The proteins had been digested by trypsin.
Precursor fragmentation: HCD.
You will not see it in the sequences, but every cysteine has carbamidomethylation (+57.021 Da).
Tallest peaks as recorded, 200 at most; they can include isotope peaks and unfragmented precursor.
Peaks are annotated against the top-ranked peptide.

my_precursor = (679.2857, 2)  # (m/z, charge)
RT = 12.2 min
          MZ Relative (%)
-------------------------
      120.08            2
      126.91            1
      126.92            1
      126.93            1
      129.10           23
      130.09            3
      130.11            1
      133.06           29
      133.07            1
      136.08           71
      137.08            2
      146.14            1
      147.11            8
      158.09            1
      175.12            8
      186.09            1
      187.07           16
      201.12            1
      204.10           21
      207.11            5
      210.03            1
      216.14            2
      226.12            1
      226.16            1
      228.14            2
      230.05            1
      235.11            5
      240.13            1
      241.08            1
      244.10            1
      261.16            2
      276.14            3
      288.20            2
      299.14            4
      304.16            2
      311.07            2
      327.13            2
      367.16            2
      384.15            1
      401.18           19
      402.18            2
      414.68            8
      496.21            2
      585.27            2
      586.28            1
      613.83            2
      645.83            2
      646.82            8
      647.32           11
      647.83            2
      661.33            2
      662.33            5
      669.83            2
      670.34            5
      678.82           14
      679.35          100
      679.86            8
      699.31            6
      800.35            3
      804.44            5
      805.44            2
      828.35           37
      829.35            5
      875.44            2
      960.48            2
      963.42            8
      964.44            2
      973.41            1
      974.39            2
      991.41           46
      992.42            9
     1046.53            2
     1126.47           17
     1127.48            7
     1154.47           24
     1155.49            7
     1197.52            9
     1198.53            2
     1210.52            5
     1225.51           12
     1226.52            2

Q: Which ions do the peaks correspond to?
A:
133.06: y1+
204.10: y2+
367.16: y3+
401.18: b3+
585.27: b5+
699.31: b6+
828.35: b7+
414.68: b7++
991.41: b8+
496.21: b8++
1154.47: b9+
1225.51: b10+
186.09: y2-H2O+
187.07: y2-NH3+
384.15: b3-NH3+
974.39: b8-NH3+
800.35: a7+
963.42: a8+
1126.47: a9+
1197.52: a10+
207.11: internal-YA-CO
235.11: internal-YA
244.10: internal-NE
299.14: internal-YY-CO
327.13: internal-YY
136.08: imm. Y
137.08: imm. Y iso1
402.18: b3+ iso1
829.35: b7+ iso1
992.42: b8+ iso1
1127.48: a9+ iso1
1155.49: b9+ iso1
1198.53: a10+ iso1
1226.52: b10+ iso1

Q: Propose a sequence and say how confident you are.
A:
1. REDPSNEYYAN (secure)

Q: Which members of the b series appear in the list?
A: b3, b5, b6, b7, b8, b9 and b10.

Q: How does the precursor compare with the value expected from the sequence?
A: Computed m/z 679.2864, giving -1.0 ppm error.

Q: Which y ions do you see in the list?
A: y1, y2 and y3.

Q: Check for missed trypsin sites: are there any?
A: 1, located after R1.